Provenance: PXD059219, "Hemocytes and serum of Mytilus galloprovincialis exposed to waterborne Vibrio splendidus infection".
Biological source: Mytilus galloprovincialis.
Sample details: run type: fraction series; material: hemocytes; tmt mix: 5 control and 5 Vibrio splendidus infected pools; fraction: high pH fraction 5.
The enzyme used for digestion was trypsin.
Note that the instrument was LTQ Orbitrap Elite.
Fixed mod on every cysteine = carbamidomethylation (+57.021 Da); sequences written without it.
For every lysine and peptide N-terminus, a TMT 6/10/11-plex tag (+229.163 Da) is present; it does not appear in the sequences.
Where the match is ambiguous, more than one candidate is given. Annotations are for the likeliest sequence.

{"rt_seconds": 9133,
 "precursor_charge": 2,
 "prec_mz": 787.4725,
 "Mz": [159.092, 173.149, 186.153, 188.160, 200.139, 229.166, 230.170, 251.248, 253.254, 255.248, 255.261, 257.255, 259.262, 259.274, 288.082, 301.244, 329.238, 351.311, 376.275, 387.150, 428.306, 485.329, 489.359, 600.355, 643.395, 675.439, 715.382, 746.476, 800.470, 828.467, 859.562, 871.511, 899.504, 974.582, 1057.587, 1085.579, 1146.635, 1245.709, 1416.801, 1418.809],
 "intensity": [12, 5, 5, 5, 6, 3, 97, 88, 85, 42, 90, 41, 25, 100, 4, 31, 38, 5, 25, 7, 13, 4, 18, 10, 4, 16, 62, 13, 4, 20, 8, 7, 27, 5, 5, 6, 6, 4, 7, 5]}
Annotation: 376.275 y1+ +K, 489.359 y2+ +L, 675.439 y3+ +W, 746.476 y4+ +A, 859.562 y5+ +I, 974.582 y6+ +D, 1146.635 y8+ +GD, 1245.709 y9+ +V, 329.238 b1+ +V, 428.306 b2+ +V, 485.329 b3+ +G, 600.355 b4+ +D, 715.382 b5+ +D, 828.467 b6+ +I, 899.504 b7+ +A, 1085.579 b8+ +W, 301.244 a1+, 800.470 a6+, 871.511 a7+, 1057.587 a8+, 288.082 internal GDD, 387.150 internal VGDD, 159.092 imm. W, 230.170 intact tag
Match: VVGDDIAWLK, firm
Molecular formula: C68[13C]8H122N14[15N]2O19
Calculated mass: 1572.9281 Da
Error: +1.5 ppm
Matched intensity: 46%
Bonds covered: 9 of 9
Protein: phosphoenolpyruvate carboxykinase (GTP) (MGAL_10B018446, A0A8B6CG53)
Observed mass: 1572.930 Da
Stretches of unproven order: none